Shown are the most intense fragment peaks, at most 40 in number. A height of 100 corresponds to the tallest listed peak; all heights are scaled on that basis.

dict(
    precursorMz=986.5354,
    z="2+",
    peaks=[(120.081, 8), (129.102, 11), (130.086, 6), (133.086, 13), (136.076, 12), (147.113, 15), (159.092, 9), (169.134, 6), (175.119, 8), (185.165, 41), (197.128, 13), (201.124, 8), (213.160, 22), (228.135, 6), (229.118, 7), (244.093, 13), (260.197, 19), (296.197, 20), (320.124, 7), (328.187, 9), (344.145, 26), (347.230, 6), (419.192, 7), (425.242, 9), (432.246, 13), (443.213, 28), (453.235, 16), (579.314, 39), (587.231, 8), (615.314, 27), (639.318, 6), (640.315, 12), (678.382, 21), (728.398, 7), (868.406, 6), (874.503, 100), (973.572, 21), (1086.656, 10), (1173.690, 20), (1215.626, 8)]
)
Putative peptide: VIDDLNESLVPVVFGDIK - 0.99
Mods: none
Formula: C90H146N20O29
Calculated mass: 1971.0565 Da
Precursor error: -0.1 ppm
Intensity explained: 82%
Bonds covered: 12 of 17
Observed mass: 1971.056 Da
Cleavage: one end was not made by the enzyme
Interpreted peaks: immonium F at 120.08, y1-H2O at 129.10, y1-NH3 at 130.09, y1 at 147.11, internal-VP-CO at 169.13, a2 at 185.17, internal-VP at 197.13, internal-SL at 201.12, b2 at 213.16, internal-LN at 228.14, internal-ID at 229.12, internal-NE at 244.09, y2 at 260.20, internal-VPV at 296.20, internal-FGD at 320.12, b3 at 328.19, internal-IDD at 344.15, internal-VFGD at 419.19, y4 at 432.25, b4 at 443.21, y5 at 579.31, internal-PVVFGD at 615.31, y6 at 678.38, b8-H2O at 868.41, y8 at 874.50, y9 at 973.57, y10 at 1086.66, y11 at 1173.69

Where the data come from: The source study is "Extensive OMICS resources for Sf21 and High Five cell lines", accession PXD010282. Species listed for the study: Spodoptera frugiperda and Trichoplusia ni. Conditions of this sample: strain: Sf21; material: cells; extract: tryptic peptides, high pH reversed-phase prefractionated; method: MaxQuant Andromeda peak list, HCD FTMS. For digestion, trypsin was used. Where isotope peaks gave a fragment's charge, it was converted to its singly charged m/z.